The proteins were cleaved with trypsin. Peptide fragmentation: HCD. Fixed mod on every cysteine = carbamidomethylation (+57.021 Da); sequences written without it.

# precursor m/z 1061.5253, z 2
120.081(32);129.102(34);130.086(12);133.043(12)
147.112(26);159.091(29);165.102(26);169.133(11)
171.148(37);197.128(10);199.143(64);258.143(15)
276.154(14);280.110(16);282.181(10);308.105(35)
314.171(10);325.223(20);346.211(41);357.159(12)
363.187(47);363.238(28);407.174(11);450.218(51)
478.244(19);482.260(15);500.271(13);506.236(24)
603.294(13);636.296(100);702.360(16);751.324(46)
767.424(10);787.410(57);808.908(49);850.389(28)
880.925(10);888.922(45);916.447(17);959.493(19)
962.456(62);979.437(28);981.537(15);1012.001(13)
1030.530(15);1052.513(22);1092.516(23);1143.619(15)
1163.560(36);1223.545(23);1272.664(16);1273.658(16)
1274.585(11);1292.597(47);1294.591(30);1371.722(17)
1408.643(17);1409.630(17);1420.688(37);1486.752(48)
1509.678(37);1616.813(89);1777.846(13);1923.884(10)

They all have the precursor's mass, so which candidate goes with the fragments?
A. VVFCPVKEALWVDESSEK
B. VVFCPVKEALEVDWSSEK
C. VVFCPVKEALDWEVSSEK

B, that is, VVFCPVKEALEVDWSSEK. Matches (b and y ions) = 23 for A, 28 for B and 23 for C.

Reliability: near certain
Fragment assignments:
636.296	y5
1616.813	y14
199.143	b2
962.456	y16++
450.218	y4
808.908	y14++
1486.752	b13
363.187	y3
1292.597	y11
751.324	y6
888.922	y15++
346.211	b3
1420.688	y12
171.148	a2
1163.560	y10
308.105	int. FC
129.102	y1-H2O
120.081	immonium F
159.091	immonium W
979.437	y8
850.389	y7
147.112	y1
506.236	b4
1092.516	y9
1052.513	precursor-H2O++
325.223	int. PVK
478.244	a4
959.493	b8
1371.722	b12
1273.658	b11 isotope
1272.664	b11
702.360	b6
280.110	int. FC-CO
1143.619	b10
1030.530	b9
258.143	y2-H2O
276.154	y2
603.294	b5
1012.001	y17++
357.159	int. CPV
130.086	y1-NH3
133.043	immonium C(cam)
169.133	int. PV-CO
1274.585	y11-H2O
407.174	int. VFC
197.128	int. PV
314.171	int. EAL